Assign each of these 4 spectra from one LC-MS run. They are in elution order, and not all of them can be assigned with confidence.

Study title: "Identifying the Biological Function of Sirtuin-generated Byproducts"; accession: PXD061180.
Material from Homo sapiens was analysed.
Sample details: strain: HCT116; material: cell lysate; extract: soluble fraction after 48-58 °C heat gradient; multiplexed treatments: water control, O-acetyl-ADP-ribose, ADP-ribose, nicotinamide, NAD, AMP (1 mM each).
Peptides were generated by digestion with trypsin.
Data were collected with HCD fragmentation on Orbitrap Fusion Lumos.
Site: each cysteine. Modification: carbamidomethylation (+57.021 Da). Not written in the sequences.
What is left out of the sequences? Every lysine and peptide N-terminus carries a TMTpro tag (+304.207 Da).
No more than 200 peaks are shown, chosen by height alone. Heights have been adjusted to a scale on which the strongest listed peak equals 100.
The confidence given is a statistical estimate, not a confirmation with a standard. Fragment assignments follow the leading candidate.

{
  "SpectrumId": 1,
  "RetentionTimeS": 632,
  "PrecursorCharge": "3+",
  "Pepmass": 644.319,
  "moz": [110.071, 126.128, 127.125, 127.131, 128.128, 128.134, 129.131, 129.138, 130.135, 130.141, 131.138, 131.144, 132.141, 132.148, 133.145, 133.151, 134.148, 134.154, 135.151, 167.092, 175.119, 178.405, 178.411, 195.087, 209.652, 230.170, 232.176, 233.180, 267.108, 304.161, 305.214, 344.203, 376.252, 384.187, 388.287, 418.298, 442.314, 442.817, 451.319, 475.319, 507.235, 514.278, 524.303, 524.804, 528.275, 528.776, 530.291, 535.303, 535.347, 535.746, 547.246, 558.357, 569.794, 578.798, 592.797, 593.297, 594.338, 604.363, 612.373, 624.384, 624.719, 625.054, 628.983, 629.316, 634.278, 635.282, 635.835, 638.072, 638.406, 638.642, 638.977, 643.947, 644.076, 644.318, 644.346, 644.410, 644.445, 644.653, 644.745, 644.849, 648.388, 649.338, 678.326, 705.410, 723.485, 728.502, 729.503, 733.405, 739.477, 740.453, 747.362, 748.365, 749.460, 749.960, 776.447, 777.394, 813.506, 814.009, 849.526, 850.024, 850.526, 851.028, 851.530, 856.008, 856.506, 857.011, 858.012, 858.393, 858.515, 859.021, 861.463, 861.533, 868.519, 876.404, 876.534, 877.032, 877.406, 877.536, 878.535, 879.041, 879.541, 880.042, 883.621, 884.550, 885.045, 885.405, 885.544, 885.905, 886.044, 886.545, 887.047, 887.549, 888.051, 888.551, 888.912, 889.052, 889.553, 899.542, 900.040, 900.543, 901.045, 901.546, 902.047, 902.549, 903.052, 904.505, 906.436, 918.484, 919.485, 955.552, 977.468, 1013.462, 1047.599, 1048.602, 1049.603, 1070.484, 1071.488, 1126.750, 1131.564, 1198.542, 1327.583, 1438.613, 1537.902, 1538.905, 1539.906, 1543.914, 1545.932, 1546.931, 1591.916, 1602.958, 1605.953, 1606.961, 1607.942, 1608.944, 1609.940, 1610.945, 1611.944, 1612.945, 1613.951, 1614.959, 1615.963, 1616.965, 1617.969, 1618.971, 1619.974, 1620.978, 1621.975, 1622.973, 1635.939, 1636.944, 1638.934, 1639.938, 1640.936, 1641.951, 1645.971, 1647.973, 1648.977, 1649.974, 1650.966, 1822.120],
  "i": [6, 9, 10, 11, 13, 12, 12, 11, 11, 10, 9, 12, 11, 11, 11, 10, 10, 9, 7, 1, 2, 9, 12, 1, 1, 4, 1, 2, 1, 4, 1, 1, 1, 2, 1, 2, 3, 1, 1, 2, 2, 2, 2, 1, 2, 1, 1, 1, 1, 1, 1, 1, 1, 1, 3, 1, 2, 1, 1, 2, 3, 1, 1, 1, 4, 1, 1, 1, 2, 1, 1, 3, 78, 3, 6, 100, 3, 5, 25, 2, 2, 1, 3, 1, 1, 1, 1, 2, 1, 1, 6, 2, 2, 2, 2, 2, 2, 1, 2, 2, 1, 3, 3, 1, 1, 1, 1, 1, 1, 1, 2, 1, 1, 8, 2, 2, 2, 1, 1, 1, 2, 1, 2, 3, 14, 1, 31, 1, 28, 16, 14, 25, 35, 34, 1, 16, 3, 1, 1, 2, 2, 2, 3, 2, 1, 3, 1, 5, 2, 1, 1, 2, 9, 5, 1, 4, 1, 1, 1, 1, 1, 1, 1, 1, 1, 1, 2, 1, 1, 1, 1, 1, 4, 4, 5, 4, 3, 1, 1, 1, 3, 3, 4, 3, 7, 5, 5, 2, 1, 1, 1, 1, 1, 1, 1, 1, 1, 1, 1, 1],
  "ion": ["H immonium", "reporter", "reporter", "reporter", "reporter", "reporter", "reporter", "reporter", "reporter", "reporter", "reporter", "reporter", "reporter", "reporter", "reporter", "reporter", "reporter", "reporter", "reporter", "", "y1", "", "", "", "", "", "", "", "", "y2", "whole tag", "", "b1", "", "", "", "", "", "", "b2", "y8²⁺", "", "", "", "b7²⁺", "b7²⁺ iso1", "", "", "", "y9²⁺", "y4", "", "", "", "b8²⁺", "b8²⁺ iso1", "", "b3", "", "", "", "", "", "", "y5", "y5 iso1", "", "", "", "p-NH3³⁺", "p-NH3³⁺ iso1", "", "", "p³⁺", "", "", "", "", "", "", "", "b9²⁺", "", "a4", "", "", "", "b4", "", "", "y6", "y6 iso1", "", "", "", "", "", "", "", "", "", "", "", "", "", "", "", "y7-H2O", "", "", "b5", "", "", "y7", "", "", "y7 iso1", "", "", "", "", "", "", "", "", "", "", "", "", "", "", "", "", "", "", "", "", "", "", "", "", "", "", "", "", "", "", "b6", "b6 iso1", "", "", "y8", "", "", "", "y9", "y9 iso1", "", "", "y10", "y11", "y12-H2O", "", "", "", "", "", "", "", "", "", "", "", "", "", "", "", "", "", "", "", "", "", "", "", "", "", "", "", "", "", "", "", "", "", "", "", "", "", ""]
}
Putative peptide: AVT[+27.9949]EQGHELSNEER
How sure: probable, 90%
Modifications: formylation on T3; Protein: 14-3-3 protein beta/alpha (YWHAB, P31946); Organism: Homo sapiens

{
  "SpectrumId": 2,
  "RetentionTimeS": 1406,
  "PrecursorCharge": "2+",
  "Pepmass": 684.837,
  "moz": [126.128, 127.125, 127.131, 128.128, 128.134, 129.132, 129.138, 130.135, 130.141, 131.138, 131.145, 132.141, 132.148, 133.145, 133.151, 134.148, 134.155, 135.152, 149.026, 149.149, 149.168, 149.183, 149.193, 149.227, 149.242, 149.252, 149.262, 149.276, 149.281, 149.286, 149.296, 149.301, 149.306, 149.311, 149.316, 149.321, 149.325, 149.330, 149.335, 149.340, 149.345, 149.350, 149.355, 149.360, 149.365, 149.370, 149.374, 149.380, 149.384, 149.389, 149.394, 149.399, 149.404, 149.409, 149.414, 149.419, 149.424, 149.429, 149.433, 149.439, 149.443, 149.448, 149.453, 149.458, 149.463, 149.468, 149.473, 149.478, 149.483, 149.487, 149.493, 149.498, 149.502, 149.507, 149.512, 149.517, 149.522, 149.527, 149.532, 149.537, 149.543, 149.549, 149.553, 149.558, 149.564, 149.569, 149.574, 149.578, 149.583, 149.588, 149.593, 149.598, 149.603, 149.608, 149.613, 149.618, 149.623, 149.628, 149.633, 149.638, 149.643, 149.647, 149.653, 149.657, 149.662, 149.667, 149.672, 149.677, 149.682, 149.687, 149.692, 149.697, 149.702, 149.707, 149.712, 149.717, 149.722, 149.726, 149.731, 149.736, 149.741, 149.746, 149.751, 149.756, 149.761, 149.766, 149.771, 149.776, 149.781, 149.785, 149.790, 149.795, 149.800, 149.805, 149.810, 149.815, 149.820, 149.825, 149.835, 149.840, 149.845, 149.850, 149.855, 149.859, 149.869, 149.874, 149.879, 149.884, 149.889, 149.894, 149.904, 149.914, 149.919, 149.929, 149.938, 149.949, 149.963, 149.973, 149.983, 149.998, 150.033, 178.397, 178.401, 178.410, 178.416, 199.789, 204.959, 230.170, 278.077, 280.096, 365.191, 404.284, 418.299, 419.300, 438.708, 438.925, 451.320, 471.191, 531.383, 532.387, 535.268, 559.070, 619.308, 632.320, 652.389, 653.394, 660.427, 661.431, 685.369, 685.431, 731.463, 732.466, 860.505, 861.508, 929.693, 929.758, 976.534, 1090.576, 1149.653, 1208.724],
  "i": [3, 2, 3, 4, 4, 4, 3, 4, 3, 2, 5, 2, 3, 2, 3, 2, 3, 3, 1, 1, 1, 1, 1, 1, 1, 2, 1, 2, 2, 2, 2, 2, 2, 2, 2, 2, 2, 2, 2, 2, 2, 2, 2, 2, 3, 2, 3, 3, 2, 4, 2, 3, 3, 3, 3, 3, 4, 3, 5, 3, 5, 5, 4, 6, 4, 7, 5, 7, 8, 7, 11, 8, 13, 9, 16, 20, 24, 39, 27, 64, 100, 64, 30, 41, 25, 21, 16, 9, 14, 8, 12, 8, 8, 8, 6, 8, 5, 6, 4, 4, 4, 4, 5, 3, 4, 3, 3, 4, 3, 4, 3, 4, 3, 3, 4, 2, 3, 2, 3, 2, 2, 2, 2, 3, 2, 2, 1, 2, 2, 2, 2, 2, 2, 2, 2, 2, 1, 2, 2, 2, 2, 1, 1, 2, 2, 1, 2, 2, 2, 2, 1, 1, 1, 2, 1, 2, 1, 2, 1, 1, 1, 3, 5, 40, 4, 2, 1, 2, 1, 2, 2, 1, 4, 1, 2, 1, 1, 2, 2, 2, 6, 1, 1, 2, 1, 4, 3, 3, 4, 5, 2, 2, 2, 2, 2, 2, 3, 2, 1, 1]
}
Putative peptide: no reliable match

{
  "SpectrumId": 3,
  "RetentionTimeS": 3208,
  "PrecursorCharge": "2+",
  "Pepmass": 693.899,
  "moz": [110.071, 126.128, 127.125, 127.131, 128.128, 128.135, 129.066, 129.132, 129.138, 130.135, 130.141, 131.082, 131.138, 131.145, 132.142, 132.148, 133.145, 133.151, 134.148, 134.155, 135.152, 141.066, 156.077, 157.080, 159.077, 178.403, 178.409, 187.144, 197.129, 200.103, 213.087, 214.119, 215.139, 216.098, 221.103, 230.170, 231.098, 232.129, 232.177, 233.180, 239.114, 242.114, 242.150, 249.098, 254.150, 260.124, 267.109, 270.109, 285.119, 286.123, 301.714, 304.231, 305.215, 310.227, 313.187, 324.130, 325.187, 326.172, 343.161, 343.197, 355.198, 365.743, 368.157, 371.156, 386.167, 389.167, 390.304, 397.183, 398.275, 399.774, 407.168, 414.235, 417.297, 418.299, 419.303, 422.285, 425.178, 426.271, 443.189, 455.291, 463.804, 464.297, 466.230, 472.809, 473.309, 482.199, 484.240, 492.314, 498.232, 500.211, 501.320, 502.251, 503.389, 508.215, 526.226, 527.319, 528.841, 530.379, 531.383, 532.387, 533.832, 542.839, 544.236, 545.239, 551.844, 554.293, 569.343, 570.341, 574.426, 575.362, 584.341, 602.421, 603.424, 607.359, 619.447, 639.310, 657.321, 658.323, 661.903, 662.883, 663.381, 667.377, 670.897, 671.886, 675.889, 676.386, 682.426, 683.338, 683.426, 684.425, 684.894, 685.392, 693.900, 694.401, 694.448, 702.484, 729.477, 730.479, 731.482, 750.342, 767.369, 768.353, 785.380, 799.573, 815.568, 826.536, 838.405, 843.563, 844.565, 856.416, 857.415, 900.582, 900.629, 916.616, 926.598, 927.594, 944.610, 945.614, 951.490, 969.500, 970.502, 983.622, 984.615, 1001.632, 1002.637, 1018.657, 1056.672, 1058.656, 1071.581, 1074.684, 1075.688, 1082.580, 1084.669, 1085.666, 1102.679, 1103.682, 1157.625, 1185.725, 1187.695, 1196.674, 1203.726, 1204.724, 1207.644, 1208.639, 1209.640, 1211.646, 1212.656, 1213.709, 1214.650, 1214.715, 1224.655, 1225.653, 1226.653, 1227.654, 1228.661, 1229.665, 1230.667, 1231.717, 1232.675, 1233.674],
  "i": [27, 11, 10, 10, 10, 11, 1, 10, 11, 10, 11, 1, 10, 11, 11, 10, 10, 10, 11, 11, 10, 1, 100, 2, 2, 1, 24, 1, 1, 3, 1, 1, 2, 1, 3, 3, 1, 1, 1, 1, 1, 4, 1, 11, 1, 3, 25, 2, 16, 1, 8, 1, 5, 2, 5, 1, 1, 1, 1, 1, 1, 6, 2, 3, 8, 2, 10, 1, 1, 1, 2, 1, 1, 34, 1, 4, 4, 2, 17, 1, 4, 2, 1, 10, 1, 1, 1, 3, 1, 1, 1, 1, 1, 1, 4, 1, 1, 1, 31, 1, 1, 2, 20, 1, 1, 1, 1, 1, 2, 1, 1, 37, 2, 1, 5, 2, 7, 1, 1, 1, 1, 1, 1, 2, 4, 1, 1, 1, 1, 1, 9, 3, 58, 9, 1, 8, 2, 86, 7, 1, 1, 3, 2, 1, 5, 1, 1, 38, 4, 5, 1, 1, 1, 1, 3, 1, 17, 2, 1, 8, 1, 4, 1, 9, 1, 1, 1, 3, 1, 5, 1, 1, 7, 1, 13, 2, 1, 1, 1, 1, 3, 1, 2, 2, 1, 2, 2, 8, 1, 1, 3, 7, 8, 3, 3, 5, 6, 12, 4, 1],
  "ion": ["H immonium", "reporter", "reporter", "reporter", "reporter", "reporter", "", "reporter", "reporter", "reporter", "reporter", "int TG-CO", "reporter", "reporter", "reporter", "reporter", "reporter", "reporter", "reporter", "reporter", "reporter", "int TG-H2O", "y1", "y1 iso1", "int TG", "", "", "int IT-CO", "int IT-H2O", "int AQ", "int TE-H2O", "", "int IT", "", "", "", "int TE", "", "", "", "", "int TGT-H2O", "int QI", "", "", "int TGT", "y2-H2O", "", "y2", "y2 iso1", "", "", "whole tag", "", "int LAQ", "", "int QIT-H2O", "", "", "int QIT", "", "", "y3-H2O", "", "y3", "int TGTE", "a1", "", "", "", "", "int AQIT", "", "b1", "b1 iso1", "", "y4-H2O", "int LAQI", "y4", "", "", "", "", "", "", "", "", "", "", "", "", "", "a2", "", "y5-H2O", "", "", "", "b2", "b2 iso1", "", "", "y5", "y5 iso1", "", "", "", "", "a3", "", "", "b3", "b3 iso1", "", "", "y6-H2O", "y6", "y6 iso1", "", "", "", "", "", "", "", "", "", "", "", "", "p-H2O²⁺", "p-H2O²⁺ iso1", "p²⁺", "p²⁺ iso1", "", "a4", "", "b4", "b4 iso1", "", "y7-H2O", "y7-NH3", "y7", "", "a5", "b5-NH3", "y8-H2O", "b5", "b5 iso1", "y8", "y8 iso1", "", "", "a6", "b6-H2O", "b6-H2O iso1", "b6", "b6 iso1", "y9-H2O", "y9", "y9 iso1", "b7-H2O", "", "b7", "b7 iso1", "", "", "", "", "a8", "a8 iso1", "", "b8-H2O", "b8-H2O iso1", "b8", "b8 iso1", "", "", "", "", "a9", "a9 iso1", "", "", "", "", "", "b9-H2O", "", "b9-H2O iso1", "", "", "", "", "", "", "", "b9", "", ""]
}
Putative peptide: ILAQITGTEH
How sure: confident, 99%
Modifications: only the fixed ones; Protein: PDZ and LIM domain protein 5 (PDLIM5, Q96HC4); Organism: Homo sapiens; Cleavage: one end was not made by the enzyme

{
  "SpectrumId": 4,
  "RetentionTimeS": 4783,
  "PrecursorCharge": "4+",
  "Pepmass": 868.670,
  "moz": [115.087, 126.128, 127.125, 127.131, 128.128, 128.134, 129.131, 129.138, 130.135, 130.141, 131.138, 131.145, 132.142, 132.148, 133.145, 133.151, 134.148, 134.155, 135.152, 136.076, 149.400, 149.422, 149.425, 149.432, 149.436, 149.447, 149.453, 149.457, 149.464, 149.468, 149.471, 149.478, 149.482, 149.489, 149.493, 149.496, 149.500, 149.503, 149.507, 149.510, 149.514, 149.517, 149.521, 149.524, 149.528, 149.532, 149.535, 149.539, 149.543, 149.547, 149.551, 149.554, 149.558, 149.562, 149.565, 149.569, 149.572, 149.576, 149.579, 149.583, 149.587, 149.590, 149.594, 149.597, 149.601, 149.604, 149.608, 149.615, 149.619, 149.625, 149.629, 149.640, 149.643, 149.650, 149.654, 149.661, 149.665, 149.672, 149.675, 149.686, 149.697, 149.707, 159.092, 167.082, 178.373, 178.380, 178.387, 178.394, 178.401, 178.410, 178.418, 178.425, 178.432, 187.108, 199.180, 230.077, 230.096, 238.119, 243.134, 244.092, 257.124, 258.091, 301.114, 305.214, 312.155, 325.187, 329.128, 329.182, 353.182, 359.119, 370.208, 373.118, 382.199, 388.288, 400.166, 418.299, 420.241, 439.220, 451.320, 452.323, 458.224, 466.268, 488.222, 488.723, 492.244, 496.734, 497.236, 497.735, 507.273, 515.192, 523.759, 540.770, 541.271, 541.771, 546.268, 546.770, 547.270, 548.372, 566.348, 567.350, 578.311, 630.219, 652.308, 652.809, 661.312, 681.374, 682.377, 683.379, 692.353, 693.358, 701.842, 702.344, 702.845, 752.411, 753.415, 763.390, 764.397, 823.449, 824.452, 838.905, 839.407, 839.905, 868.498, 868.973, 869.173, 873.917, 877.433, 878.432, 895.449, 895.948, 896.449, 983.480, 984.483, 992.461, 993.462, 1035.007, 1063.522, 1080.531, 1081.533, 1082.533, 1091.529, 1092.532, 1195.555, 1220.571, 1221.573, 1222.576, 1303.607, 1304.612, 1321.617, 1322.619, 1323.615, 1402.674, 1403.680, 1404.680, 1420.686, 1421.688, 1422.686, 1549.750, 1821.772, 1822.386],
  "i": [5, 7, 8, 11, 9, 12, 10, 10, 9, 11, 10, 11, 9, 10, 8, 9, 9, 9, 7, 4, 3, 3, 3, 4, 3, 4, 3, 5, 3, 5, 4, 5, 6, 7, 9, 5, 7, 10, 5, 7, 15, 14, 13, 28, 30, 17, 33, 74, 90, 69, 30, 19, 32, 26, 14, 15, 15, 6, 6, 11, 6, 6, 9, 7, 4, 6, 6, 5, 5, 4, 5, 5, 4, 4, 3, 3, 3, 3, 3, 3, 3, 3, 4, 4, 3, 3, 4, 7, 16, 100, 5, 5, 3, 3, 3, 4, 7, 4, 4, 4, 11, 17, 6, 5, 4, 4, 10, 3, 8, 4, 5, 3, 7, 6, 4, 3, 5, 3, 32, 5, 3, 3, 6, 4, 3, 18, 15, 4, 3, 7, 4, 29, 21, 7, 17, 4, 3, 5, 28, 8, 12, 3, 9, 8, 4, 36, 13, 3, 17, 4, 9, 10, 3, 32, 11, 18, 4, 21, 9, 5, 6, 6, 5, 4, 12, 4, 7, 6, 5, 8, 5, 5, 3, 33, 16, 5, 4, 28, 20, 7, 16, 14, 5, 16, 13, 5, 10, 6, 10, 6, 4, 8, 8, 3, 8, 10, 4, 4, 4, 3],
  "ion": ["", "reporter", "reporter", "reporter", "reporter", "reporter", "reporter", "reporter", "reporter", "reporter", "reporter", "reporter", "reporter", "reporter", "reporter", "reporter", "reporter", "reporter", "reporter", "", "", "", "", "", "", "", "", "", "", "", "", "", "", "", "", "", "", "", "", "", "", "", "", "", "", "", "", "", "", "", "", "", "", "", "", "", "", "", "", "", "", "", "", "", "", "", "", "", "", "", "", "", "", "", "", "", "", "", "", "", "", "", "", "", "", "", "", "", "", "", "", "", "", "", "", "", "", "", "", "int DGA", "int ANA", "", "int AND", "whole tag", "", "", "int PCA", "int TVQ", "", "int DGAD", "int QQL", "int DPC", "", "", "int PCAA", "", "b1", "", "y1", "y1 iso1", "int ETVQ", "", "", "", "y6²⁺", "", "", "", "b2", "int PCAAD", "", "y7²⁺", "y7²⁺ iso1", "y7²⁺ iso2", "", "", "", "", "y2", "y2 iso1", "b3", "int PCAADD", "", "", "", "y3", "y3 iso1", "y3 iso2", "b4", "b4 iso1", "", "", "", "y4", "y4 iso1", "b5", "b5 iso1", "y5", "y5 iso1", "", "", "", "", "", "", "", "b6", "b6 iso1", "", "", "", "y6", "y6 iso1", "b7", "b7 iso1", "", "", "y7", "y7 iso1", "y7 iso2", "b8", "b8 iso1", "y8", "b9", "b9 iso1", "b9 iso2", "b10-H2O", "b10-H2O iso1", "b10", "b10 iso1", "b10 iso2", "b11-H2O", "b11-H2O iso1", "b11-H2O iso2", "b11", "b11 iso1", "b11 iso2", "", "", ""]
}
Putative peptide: DSANANDVETVQQLLEDGADPCAADDK at M+2
How sure: confident, 99%
Modifications: only the fixed ones; Protein: Ankyrin repeat domain-containing protein 54 (ANKRD54, Q6NXT1); Organism: Homo sapiens